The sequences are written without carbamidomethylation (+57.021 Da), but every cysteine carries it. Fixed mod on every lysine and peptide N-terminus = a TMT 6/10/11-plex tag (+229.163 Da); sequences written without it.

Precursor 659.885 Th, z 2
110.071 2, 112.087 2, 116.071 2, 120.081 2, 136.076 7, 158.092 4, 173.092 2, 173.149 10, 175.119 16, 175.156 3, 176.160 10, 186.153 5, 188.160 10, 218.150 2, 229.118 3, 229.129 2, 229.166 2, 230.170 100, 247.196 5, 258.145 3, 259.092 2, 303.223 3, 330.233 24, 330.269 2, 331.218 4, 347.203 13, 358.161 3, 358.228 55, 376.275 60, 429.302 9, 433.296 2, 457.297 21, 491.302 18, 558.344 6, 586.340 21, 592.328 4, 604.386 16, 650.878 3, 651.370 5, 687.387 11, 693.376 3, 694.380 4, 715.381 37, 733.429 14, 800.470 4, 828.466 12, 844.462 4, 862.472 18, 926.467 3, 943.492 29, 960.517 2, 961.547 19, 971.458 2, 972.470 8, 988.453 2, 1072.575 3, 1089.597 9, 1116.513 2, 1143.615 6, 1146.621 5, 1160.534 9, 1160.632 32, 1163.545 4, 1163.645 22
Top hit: QVEEIDK (very high)
Mods: only the fixed ones | Molecular formula: C52[13C]8H101N11[15N]2O19 | Theoretical neutral mass: 1317.7546 Da | Explained intensity: 68% | Bonds covered: 6 of 6 | Precursor neutral mass: 1317.755 Da | Residues whose order the peaks leave open: none
Fragment annotation: 230.170: intact tag; 376.275: y1; 358.228: b1; 715.381: b4; 943.492: b6; 330.233: a1; 586.340: b3; 457.297: b2; 961.547: y6; 491.302: y2; 862.472: y5; 604.386: y3; 733.429: y4; 828.466: b5; 687.387: a4; 429.302: a2; 558.344: a3; 651.370: precursor-NH3++; 800.470: a5; 844.462: y5-H2O; 229.118: int(VE); 358.161: int(VEE); 650.878: precursor-H2O++; 926.467: b6-NH3; 259.092: int(EE)

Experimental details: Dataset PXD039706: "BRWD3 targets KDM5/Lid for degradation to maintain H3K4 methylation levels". The specimen is from Drosophila melanogaster. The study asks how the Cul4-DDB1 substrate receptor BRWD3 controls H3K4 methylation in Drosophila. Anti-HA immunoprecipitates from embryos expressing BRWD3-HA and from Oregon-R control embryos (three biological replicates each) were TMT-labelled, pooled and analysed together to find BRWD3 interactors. Sample details: material: embryos; time: 18-24 h after egg laying; extract: anti-HA immunoprecipitation; mixed conditions: BRWD3-HA IP and Oregon-R control IP, 3 replicates each. Digestion of the proteins employed trypsin. Fragmentation: HCD; instrument: Orbitrap Fusion.